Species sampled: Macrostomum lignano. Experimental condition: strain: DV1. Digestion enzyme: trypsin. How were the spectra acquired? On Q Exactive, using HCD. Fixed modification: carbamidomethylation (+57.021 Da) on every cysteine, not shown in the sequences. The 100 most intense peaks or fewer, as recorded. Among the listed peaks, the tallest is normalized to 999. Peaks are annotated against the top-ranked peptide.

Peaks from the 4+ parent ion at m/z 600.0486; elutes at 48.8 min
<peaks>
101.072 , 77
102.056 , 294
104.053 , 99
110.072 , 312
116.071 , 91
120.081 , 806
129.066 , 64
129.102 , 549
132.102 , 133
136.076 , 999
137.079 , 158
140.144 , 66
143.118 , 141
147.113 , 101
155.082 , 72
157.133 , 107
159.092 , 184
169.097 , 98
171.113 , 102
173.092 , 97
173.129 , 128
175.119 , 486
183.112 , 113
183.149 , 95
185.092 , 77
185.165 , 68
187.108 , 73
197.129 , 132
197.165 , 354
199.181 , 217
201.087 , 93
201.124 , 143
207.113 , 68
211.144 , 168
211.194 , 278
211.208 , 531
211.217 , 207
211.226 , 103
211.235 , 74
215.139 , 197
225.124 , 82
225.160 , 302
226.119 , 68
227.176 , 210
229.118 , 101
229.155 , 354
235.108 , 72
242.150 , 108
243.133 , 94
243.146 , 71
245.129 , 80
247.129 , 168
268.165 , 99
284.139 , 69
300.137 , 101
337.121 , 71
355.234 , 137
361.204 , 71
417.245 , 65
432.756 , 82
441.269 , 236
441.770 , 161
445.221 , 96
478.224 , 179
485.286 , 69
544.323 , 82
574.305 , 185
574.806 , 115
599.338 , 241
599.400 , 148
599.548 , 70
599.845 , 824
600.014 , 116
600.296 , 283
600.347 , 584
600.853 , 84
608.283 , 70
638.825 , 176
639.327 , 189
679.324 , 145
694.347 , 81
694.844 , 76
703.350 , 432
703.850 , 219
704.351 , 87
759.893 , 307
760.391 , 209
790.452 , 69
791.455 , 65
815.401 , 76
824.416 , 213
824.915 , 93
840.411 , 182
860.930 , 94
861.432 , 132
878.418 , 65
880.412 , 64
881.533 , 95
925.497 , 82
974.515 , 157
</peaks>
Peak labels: y1 +R 175.119 | y4 +SSE 478.224 | y8 878.418 | y10++ +LR 574.305 | y11++ +E 638.825 | y12++ +E 703.350 | y13++ +L 759.893 | y14++ +E 824.416 | b4 445.221 | b5 +Y 608.283 | b6 +A 679.324 | y12-H2O++ 694.347 | y14-H2O++ 815.401 | b2-NH3 183.112 | E immonium 102.056 | M immonium 104.053 | Y immonium 136.076 | Y immonium isotope 137.079 | y10++ isotope 574.806 | y11++ isotope 639.327 | y12-H2O++ isotope 694.844 | y12++ isotope 703.850 | y12++ 2nd isotope 704.351 | y13++ isotope 760.391 | y14++ isotope 824.915
Shortlist:
  KANMYAAELEELRASLESSER (very high)
Modified residues: none | Elemental formula: C100H165N29O37S | Intensity explained: 30% | Bonds covered: 11 of 20 | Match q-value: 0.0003 | Measured neutral mass: 2396.165 Da | Residues whose order the peaks leave open: K1-M4, L12-R13, A14-E17, S18-E20